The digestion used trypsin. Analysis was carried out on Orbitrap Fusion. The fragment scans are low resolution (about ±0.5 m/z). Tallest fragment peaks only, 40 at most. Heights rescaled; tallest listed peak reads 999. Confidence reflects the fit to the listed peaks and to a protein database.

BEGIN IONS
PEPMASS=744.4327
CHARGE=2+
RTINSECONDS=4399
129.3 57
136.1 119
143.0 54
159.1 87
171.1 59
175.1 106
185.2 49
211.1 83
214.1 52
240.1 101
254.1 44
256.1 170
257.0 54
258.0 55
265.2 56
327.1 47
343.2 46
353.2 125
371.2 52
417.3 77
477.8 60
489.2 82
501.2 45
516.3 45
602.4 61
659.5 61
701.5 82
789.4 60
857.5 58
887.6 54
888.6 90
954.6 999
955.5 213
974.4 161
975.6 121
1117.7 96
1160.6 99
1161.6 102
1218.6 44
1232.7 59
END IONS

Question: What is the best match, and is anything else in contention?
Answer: LGVTYPGVVTGGIVR [99%]

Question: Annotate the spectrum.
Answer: {"175.1": "y1", "501.2": "y5", "602.4": "y6", "701.5": "y7", "857.5": "y9", "954.6": "y10", "477.8": "y10++", "1117.7": "y11", "1218.6": "y12", "659.5": "y13++", "171.1": "b2", "371.2": "b4", "256.1": "y2-H2O", "353.2": "b4-H2O", "516.3": "b5-H2O", "143.0": "a2", "343.2": "a4", "136.1": "imm. Y", "955.5": "y10 isotope"}

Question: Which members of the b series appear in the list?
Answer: b2 and b4.

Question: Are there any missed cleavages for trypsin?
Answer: Zero.